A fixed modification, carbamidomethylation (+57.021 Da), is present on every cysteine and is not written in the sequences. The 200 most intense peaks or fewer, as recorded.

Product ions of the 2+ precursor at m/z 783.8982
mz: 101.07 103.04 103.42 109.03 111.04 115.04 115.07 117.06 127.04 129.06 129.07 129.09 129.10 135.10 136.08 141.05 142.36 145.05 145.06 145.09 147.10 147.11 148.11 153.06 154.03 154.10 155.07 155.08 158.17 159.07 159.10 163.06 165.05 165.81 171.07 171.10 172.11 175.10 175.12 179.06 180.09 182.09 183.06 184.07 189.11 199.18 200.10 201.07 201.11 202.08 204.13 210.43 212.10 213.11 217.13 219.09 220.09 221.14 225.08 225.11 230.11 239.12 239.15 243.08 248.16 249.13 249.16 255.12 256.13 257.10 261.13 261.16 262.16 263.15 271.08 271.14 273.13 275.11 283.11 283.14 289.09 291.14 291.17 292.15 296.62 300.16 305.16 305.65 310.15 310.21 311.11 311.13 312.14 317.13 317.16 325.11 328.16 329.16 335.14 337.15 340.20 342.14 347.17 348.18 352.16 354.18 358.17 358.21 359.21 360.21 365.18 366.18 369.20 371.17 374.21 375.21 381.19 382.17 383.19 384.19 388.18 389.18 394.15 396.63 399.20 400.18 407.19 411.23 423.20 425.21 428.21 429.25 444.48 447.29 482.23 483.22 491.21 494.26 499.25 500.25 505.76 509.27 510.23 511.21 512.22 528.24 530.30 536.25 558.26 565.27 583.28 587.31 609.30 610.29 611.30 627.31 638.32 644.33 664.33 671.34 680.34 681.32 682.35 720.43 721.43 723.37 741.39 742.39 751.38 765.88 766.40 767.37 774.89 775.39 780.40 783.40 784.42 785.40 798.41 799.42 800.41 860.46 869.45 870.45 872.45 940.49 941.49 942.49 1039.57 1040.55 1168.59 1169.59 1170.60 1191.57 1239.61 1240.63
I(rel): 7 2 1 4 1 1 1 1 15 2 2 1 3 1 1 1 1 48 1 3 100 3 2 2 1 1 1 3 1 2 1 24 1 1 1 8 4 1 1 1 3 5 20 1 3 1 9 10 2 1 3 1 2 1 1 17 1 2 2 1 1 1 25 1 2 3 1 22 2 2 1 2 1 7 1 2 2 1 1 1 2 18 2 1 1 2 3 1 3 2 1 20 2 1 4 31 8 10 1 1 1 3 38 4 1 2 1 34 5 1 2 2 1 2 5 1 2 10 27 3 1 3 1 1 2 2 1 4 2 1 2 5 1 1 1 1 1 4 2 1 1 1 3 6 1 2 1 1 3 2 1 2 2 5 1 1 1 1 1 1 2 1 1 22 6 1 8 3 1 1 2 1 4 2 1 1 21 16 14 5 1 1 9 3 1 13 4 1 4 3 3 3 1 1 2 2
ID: QAQAEVAAGPGGTAPGGK
Confidence in the match: confident, 99%
Alternative assignments: -
Calculated mass: 1565.7798 Da | Backbone bonds with an ion: 16 of 17 | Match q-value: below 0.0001 | Organism: Chlamydomonas reinhardtii
Interpreted peaks: 101.07 (a1+) | 129.10 (y1-H2O+) | 147.11 (y1+) | 172.11 (a2+) | 182.09 (b2-H2O+) | 200.10 (b2+) | 201.11 (b2+ isotope) | 204.13 (y2+) | 212.10 (internal GPG) | 230.11 (internal GTA) | 261.16 (y3+) | 271.14 (internal AQA) | 283.14 (internal AGPG) | 300.16 (internal AEV) | 310.15 (b3-H2O+) | 311.13 (b3-NH3+) | 312.14 (b3-NH3+ isotope) | 328.16 (b3+) | 340.20 (y4-H2O+) | 358.21 (y4+) | 359.21 (y4+ isotope) | 360.21 (y4+ 2nd isotope) | 381.19 (b4-H2O+) | 382.17 (b4-NH3+) | 399.20 (b4+) | 400.18 (internal AQAE) | 428.21 (internal QAEV) | 429.25 (y5+) | 510.23 (b5-H2O+) | 511.21 (b5-NH3+) | 512.22 (b5-NH3+ isotope) | 528.24 (b5+) | 530.30 (y6+) | 587.31 (y7+) | 609.30 (b6-H2O+) | 610.29 (b6-NH3+) | 611.30 (b6-NH3+ isotope) | 627.31 (b6+) | 644.33 (y8+) | 680.34 (b7-H2O+) | 681.32 (b7-NH3+) | 741.39 (y9+) | 742.39 (y9+ isotope) | 751.38 (b8-H2O+) | 774.89 (prec-H2O++) | 775.39 (prec-H2O++ isotope) | 780.40 (y10-H2O+) | 798.41 (y10+) | 799.42 (y10+ isotope) | 869.45 (y11+) | 870.45 (y11+ isotope) | 940.49 (y12+) | 941.49 (y12+ isotope) | 942.49 (y12+ 2nd isotope) | 1168.59 (y14+) | 1191.57 (b14-H2O+)

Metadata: Origin (species): Chlamydomonas reinhardtii. The sample: strain: 21gr (CC-1690, mt+); genotype: wild type; material: cilia. Digestion was done with trypsin. The mass spectrometer used was Q Exactive HF, with HCD as the fragmentation method.